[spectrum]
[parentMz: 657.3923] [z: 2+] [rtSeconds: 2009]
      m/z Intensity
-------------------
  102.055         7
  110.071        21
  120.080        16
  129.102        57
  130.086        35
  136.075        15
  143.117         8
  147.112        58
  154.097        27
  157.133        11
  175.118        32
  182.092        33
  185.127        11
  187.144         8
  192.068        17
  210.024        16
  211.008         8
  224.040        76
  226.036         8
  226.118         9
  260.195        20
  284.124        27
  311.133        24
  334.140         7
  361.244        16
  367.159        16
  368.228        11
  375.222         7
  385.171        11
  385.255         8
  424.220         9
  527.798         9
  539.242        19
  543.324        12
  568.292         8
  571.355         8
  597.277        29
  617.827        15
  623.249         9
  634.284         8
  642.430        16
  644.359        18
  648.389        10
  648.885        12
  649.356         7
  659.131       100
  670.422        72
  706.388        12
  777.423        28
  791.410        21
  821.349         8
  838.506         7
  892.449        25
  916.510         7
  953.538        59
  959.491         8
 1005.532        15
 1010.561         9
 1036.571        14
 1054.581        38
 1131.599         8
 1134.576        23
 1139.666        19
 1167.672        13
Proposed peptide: RLSITVPADTIK 99%
Mass error: -1.1 ppm
Matched intensity: 40%
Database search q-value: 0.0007
Measured neutral mass: 1312.770 Da
Stretches of unproven order: R1-T5, P7-A8
Peak assignments:
ion	m/z
y1-H2O+	129.10
y1-NH3+	130.09
y1+	147.11
y2+	260.20
int. PAD	284.12
y3+	361.24
int. PADT	385.17
b10++	527.80
b5+	571.36
a6+	642.43
y6+	644.36
parent-H2O++	648.39
parent-NH3++	648.89
b6+	670.42
b8+	838.51
b9+	953.54
b10-H2O+	1036.57
b10+	1054.58
y11-H2O+	1139.67
b11+	1167.67

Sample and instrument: Enzyme: trypsin. The instrument in this experiment was Q Exactive HF.